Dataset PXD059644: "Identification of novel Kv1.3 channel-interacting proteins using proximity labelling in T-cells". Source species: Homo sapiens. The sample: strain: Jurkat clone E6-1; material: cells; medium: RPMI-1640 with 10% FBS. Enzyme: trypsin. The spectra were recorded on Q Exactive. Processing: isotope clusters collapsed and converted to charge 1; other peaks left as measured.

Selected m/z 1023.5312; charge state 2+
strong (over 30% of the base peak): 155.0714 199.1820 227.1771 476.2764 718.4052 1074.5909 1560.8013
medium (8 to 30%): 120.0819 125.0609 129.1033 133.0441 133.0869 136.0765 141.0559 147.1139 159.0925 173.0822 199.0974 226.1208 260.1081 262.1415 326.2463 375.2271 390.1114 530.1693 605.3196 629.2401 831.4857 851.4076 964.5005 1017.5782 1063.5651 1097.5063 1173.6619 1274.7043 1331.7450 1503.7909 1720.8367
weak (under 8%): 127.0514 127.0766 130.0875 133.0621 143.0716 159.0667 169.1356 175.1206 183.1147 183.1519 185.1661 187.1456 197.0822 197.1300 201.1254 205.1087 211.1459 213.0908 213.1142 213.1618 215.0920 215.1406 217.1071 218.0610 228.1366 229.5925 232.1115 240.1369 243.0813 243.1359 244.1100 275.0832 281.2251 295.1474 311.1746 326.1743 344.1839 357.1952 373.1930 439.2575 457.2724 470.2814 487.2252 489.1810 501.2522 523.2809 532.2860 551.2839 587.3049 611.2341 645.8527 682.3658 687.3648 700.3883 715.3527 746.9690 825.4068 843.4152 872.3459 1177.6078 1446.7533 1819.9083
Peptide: ILVC[Carbamidomethyl]GGDGTVGWILETIDK (almost certain)
Modifications: carbamidomethylation on C4
Monoisotopic mass: 2045.0503 Da
Precursor mass error: -1.2 ppm
Explained intensity: 62%
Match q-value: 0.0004
Precursor neutral mass: 2045.048 Da
Fragment matches: y1-H2O = 129.1033, y1-NH3 = 130.0875, imm C(cam) = 133.0441, y1 = 147.1139, imm W = 159.0925, TV-H2O internal = 183.1147, LV-CO internal = 185.1661, TI-CO internal = 187.1456, TI-H2O internal = 197.1300, a2 = 199.1820, TV internal = 201.1254, LV internal = 213.1618, TI internal = 215.1406, C[Carbamidomethyl]G internal = 218.0610, b2 = 227.1771, VC[Carbamidomethyl]-CO internal = 232.1115, LE internal = 243.1359, GW internal = 244.1100, VC[Carbamidomethyl] internal = 260.1081, y2 = 262.1415, C[Carbamidomethyl]GG internal = 275.0832, LET-H2O internal = 326.1743, b3 = 326.2463, LET internal = 344.1839, GWI internal = 357.1952, LVC[Carbamidomethyl] internal = 373.1930, y3 = 375.2271, C[Carbamidomethyl]GGD internal = 390.1114, ILET internal = 457.2724, GWIL internal = 470.2814, y4 = 476.2764, y5-H2O = 587.3049, y5 = 605.3196, y6-H2O = 700.3883, b7 = 715.3527, y6 = 718.4052, y7 = 831.4857, y8 = 1017.5782, y9 = 1074.5909, y10 = 1173.6619, y11 = 1274.7043, y12 = 1331.7450, y13 = 1446.7533, y14 = 1503.7909, y15 = 1560.8013, y16 = 1720.8367, y17 = 1819.9083